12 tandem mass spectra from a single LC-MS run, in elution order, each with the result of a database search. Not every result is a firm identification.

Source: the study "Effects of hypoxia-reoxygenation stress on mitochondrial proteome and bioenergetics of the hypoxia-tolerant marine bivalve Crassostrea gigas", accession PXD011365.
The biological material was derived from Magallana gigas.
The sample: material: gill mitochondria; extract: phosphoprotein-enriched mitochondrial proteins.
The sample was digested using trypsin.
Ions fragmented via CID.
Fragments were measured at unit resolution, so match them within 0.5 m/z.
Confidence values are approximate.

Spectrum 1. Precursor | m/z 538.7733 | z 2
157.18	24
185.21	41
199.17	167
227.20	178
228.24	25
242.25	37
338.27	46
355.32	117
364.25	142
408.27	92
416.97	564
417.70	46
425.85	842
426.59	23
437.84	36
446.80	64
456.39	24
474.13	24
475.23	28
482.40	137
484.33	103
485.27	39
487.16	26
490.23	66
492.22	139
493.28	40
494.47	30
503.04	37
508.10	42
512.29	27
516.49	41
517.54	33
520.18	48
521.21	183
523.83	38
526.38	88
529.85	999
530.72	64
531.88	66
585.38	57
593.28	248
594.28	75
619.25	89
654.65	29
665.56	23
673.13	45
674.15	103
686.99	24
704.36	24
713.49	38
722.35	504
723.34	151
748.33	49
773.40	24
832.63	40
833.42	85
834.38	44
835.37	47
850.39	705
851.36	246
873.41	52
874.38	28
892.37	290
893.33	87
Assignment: LLQETQC(+57.02)GK
Estimated confidence: 0.99
Precursor mass error: -1.1 ppm | Neutral mass: 1075.532 Da
Fragment annotation: 529.85 is p-H2O++, 425.85 is y7++, 850.39 is y7, 722.35 is y6, 593.28 is y5, 851.36 is y7 iso1, 227.20 is b2, 199.17 is a2, 723.34 is y6 iso1, 364.25 is y3, 492.22 is y4, 482.40 is y8++, 355.32 is b3, 484.33 is b4, 833.42 is y7-NH3, 594.28 is y5 iso1, 585.38 is b5, 873.41 is b7, 338.27 is b3-NH3, 834.38 is y7-NH3 iso1, 493.28 is y4 iso1, 485.27 is b4 iso1, 713.49 is b6, 874.38 is b7 iso1, 475.23 is y4-NH3, 704.36 is y6-H2O

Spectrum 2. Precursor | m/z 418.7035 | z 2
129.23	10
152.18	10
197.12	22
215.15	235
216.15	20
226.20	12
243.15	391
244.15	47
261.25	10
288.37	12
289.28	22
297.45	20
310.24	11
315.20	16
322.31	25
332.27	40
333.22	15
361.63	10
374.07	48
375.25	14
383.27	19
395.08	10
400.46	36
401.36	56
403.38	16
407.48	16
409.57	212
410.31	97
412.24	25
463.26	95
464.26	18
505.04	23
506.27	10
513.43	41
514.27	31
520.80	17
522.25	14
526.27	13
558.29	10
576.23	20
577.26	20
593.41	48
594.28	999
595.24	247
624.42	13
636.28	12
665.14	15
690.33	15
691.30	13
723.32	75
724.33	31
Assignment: LEMMANK
Estimated confidence: 0.99
Precursor mass error: -0.9 ppm | Neutral mass: 835.392 Da
Fragment annotation: 594.28 is y5, 243.15 is b2, 595.24 is y5 iso1, 215.15 is a2, 409.57 is p-H2O++, 463.26 is y4, 723.32 is y6, 374.07 is b3, 332.27 is y3, 724.33 is y6 iso1, 464.26 is y4 iso1, 375.25 is b3 iso1

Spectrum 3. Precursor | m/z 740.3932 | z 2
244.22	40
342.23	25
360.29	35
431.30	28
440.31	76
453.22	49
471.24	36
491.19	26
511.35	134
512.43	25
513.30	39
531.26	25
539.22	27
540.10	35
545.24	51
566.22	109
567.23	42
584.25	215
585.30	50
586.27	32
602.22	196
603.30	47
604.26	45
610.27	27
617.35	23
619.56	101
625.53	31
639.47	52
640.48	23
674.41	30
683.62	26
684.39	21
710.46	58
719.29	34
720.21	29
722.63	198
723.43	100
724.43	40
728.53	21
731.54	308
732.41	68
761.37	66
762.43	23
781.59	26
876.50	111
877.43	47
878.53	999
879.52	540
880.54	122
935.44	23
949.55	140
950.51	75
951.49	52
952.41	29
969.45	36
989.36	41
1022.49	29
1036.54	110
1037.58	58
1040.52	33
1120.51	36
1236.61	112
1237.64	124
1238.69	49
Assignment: LEGGSSAPAAQAPVPK
Estimated confidence: 0.99
Precursor mass error: -0.7 ppm | Taxon: Magallana gigas | Neutral mass: 1478.772 Da
Fragment annotation: 878.53 is y9, 879.52 is y9 iso1, 731.54 is p-H2O++, 584.25 is b7-H2O, 602.22 is b7, 949.55 is y10, 511.35 is y5, 1237.64 is y14, 1236.61 is b14, 1036.54 is y11, 619.56 is y14++, 440.31 is y4, 950.51 is y10 iso1, 710.46 is y7, 1037.58 is y11 iso1, 639.47 is y6, 1238.69 is y14 iso1, 603.30 is b7 iso1, 244.22 is y2, 513.30 is b6-H2O, 1120.51 is b13-NH3, 969.45 is b11, 1040.52 is b12, 1022.49 is b12-H2O, 781.59 is y8, 512.43 is y5 iso1, 531.26 is b6, 640.48 is y6 iso1

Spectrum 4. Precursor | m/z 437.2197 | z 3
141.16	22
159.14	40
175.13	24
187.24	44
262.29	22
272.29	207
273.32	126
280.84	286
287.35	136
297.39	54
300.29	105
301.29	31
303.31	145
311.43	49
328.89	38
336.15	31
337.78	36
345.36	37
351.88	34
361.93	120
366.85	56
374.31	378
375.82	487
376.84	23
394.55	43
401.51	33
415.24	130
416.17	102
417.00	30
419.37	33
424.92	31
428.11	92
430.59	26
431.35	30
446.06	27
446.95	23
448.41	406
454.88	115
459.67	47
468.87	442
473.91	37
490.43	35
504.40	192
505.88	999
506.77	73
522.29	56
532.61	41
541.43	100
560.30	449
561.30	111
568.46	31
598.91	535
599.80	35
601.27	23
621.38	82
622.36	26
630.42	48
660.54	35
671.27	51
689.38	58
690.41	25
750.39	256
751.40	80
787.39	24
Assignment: ALHAPMEWAQR
Estimated confidence: 0.99
Precursor mass error: -1.9 ppm | Neutral mass: 1308.637 Da
Fragment annotation: 375.82 is b7++, 560.30 is y4, 468.87 is b8++, 374.31 is y3, 280.84 is y4++, 750.39 is b7, 504.40 is b9++, 303.31 is y2, 561.30 is y4 iso1, 621.38 is b6, 751.40 is b7 iso1, 689.38 is y5, 159.14 is imm W, 345.36 is y5++, 490.43 is b5, 568.46 is b10++, 622.36 is b6 iso1, 690.41 is y5 iso1, 175.13 is y1

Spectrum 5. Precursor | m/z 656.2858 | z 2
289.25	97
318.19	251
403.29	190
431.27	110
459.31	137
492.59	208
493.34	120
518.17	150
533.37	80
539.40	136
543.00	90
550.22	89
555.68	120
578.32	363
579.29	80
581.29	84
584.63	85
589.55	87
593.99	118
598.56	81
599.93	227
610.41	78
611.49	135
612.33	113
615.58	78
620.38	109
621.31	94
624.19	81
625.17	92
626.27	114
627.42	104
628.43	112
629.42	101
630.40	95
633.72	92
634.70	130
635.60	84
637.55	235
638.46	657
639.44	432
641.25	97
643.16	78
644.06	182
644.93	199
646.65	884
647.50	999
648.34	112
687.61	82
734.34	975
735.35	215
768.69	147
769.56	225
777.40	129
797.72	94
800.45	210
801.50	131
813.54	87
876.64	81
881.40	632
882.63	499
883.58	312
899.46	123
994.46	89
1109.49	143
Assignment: MADLFSENDNR
Estimated confidence: 0.99
Precursor mass error: +0.7 ppm | Neutral mass: 1310.557 Da
Fragment annotation: 647.50 is p-H2O++, 734.34 is y6, 881.40 is y7, 578.32 is b5, 318.19 is b3, 735.35 is y6 iso1, 403.29 is a4, 518.17 is y4, 1109.49 is y9, 431.27 is b4, 289.25 is y2, 994.46 is y8, 579.29 is b5 iso1

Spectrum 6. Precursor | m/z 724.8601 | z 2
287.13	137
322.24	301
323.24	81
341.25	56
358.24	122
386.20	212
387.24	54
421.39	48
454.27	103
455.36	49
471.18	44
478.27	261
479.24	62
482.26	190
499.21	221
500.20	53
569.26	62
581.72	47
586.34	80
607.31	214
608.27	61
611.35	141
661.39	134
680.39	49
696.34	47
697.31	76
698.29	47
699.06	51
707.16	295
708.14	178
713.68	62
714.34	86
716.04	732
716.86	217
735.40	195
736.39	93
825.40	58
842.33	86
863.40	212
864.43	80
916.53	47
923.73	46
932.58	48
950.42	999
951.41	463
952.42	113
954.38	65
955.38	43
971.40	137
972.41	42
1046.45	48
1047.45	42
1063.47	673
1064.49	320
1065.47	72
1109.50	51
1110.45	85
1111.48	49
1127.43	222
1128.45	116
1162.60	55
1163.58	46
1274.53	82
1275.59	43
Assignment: DGNVLSQQEGVFR
Estimated confidence: 0.99
Precursor mass error: +0.1 ppm | Neutral mass: 1447.706 Da
Fragment annotation: 950.42 is y8, 716.04 is p-H2O++, 1063.47 is y9, 951.41 is y8 iso1, 1064.49 is y9 iso1, 322.24 is y2, 478.27 is y4, 1127.43 is b11, 499.21 is b5, 607.31 is y5, 863.40 is y7, 386.20 is b4, 735.40 is y6, 482.26 is b5-NH3, 971.40 is b9, 287.13 is b3, 358.24 is a4, 1128.45 is b11 iso1, 736.39 is y6 iso1, 842.33 is b8, 714.34 is b7, 1110.45 is b11-NH3, 1274.53 is b12, 864.43 is y7 iso1, 586.34 is b6, 697.31 is b7-NH3, 954.38 is b9-NH3, 569.26 is b6-NH3, 479.24 is y4 iso1, 608.27 is y5 iso1, 825.40 is b8-NH3, 1162.60 is y10, 387.24 is b4 iso1, 500.20 is b5 iso1, 1109.50 is b11-H2O, 1111.48 is b11-NH3 iso1, 932.58 is y8-H2O, 1046.45 is y9-NH3, 696.34 is b7-H2O, 581.72 is y10++, 1163.58 is y10 iso1, 471.18 is a5, 955.38 is b9-NH3 iso1, 1275.59 is b12 iso1, 972.41 is b9 iso1

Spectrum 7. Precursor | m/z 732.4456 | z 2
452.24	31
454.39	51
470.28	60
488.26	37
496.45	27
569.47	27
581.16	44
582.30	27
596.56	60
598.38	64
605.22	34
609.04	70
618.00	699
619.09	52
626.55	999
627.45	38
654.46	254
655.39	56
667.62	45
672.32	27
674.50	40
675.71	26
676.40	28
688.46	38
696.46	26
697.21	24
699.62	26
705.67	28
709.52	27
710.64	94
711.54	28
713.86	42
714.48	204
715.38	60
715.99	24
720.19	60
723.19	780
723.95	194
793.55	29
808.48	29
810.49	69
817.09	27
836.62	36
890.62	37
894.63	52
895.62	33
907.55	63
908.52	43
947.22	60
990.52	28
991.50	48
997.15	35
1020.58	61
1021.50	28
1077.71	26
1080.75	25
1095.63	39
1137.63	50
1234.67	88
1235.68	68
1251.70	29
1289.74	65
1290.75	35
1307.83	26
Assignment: LVPGWTRPIVIGR
Estimated confidence: 0.99
Precursor mass error: -0.4 ppm | Neutral mass: 1462.877 Da
Fragment annotation: 626.55 is y11++, 723.19 is p-H2O++, 654.46 is y6, 1234.67 is y11-NH3, 1235.68 is y11-NH3 iso1, 1289.74 is b12, 907.55 is b8, 1020.58 is b9, 655.39 is y6 iso1, 894.63 is y8-NH3, 1137.63 is y10-NH3, 908.52 is b8 iso1, 1290.75 is b12 iso1, 895.62 is y8-NH3 iso1, 1251.70 is y11, 1021.50 is b9 iso1

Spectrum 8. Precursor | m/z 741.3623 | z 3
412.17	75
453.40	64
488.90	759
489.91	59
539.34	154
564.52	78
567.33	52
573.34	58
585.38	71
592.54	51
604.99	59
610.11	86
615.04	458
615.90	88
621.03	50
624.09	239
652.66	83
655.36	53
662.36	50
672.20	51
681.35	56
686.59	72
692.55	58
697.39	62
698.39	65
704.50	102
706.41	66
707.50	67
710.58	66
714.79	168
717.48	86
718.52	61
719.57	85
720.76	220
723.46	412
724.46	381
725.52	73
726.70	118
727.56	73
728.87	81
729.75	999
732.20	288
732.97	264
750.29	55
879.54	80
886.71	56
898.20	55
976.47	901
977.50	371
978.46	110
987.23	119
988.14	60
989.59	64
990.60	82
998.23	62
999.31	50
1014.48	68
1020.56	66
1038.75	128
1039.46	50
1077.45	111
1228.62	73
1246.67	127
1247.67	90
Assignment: EDTSQTKLELTPEEETMIK
Estimated confidence: 0.90
Precursor mass error: -0.9 ppm | Neutral mass: 2221.065 Da
Fragment annotation: 976.47 is y8, 488.90 is y8++, 615.04 is b11-H2O++, 977.50 is y8 iso1, 624.09 is b11++, 539.34 is y9++, 1246.67 is b11, 1077.45 is y9, 1247.67 is b11 iso1, 879.54 is y7, 1228.62 is b11-H2O, 1014.48 is b9-H2O, 989.59 is y17++, 573.34 is b10++, 750.29 is y6, 662.36 is b6

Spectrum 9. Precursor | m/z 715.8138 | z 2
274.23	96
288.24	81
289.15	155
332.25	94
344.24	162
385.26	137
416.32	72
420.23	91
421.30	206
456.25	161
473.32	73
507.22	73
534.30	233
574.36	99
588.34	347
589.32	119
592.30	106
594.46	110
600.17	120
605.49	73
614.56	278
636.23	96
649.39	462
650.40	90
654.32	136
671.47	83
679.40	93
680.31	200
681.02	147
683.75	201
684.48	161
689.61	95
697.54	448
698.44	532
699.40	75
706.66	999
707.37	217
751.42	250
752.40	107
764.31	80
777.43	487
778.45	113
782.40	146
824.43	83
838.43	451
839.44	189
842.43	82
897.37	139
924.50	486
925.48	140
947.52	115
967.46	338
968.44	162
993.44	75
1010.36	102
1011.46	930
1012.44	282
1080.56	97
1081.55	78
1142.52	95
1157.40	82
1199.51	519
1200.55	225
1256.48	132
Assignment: AC(+57.02)GMSFQDLM(+15.99)VR
Estimated confidence: 0.99
Precursor mass error: -1.5 ppm | Neutral mass: 1429.613 Da
Fragment annotation: 706.66 is p-H2O++, 1011.46 is y8, 1199.51 is y10, 777.43 is y6, 924.50 is y7, 649.39 is y5, 1012.44 is y8 iso1, 534.30 is y4, 1200.55 is y10 iso1, 421.30 is y3, 680.31 is y11++, 289.15 is b3, 782.40 is b7, 925.48 is y7 iso1, 897.37 is b8, 654.32 is b6, 1256.48 is b11, 778.45 is y6 iso1, 1010.36 is b9, 636.23 is b6-H2O, 274.23 is y2, 1142.52 is y9, 420.23 is b4, 650.40 is y5 iso1, 1157.40 is b10, 764.31 is b7-H2O, 507.22 is b5

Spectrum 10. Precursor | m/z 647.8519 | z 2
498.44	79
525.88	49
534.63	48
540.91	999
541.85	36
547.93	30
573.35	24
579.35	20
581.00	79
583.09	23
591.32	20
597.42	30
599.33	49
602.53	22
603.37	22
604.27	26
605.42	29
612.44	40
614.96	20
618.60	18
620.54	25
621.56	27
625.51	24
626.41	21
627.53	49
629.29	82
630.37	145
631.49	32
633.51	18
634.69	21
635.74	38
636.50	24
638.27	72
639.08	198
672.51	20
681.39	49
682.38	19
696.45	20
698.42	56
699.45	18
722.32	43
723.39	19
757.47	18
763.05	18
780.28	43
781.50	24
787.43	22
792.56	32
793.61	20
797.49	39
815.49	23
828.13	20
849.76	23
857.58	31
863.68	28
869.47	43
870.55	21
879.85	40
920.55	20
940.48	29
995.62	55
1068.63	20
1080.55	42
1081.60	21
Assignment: LLQAFGEEFLK
Estimated confidence: 0.70
Neutral mass: 1293.689 Da
Fragment annotation: 639.08 is p-H2O++, 630.37 is b6, 722.32 is y6, 869.47 is y7, 612.44 is b6-H2O, 631.49 is b6 iso1, 940.48 is y8, 573.35 is b5, 1068.63 is y9, 723.39 is y6 iso1

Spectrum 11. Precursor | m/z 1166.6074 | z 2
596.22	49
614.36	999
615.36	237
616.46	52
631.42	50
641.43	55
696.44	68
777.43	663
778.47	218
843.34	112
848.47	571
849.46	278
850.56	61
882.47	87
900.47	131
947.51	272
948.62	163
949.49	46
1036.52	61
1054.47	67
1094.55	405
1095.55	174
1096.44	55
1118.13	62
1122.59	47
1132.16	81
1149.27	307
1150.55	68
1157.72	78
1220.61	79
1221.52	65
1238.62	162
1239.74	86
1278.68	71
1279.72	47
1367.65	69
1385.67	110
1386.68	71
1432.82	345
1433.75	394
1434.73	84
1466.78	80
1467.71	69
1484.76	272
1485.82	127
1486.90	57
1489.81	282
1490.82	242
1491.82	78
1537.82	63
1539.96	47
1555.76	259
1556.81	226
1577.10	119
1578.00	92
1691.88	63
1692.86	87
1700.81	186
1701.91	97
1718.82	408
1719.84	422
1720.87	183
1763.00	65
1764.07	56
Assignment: LVEEVADSGPGLAFVAYPEGIAK
Estimated confidence: 0.99
Precursor mass error: +0.2 ppm | Neutral mass: 2331.200 Da
Fragment annotation: 614.36 is y6, 777.43 is y7, 848.47 is y8, 1719.84 is b17 iso1, 1718.82 is b17, 1094.55 is y10, 1432.82 is y14, 1489.81 is y15, 849.46 is y8 iso1, 1484.76 is b15, 947.51 is y9, 1555.76 is b16, 1490.82 is y15 iso1, 615.36 is y6 iso1, 1556.81 is b16 iso1, 778.47 is y7 iso1, 1700.81 is b17-H2O, 1095.55 is y10 iso1, 948.62 is y9 iso1, 1238.62 is b13, 900.47 is b9, 1485.82 is b15 iso1, 843.34 is b8, 1385.67 is b14, 1701.91 is b17-H2O iso1, 882.47 is b9-H2O, 1239.74 is b13 iso1, 1466.78 is b15-H2O, 1220.61 is b13-H2O, 1157.72 is p-H2O++, 1386.68 is b14 iso1, 1278.68 is y12, 1367.65 is b14-H2O, 1467.71 is b15-H2O iso1, 1150.55 is b12-NH3, 1054.47 is b11, 1221.52 is b13-H2O iso1, 1763.00 is y18, 1537.82 is b16-H2O, 1691.88 is y17, 1036.52 is b11-H2O, 1764.07 is y18 iso1, 641.43 is b6, 1279.72 is y12 iso1

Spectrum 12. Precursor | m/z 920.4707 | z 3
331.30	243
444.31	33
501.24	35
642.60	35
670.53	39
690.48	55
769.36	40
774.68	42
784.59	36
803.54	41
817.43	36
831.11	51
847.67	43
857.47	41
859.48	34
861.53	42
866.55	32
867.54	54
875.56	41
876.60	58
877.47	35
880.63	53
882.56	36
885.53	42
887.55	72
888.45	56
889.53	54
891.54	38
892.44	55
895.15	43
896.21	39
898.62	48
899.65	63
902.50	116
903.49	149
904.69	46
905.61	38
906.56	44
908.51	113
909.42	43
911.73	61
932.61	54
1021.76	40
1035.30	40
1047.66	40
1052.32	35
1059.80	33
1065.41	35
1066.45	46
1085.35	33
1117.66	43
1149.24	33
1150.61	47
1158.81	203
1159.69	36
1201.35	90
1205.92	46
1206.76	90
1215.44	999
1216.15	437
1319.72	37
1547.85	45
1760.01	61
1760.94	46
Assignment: ADLYQVLENASDDILVLQEEGIPSK
Estimated confidence: 0.90
Precursor mass error: -0.4 ppm | Taxon: Magallana gigas | Neutral mass: 2758.390 Da
Fragment annotation: 1215.44 is b22++, 331.30 is y3, 1158.81 is b21++, 887.55 is y8, 1760.01 is b16, 690.48 is b6, 932.61 is b8, 880.63 is b16++, 831.11 is b15++, 1760.94 is b16 iso1, 1547.85 is b14, 1117.66 is b10, 774.68 is b14++, 857.47 is y16++, 803.54 is b7, 1319.72 is b12, 1085.35 is y20++, 1149.24 is y21++